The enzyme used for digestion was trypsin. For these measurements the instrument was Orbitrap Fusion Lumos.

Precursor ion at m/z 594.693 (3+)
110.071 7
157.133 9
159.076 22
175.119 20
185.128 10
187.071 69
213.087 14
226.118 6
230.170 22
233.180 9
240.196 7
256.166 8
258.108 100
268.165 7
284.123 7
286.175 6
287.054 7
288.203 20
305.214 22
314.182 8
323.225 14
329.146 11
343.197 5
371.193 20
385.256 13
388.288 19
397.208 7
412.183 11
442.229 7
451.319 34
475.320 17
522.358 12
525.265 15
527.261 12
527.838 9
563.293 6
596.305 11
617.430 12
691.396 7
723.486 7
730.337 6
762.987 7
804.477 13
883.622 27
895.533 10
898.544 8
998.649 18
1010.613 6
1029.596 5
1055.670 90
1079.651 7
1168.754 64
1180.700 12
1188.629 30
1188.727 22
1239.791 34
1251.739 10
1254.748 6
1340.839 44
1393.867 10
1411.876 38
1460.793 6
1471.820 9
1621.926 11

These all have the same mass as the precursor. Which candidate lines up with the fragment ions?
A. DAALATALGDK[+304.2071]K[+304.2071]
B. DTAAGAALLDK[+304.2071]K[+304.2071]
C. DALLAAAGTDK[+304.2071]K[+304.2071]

A, i.e. DAALATALGDK[+304.2071]K[+304.2071].

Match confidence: very high
Peaks accounted for:
258.11 b3+
1055.67 y4+
187.07 b2+
1168.75 y5+
1340.84 y7+
1411.88 y8+
451.32 y1+
1239.79 y6+
883.62 y2+
305.21 whole tag
159.08 a2+
371.19 b4+
998.65 y3+
525.27 b6-H2O+
596.31 b7-H2O+
1393.87 y8-H2O+
185.13 internal-AL
157.13 internal-AL-CO
256.17 internal-AAL
442.23 b5+
268.17 internal-LAT-H2O
762.99 y9++
286.18 internal-LAT
343.20 a4+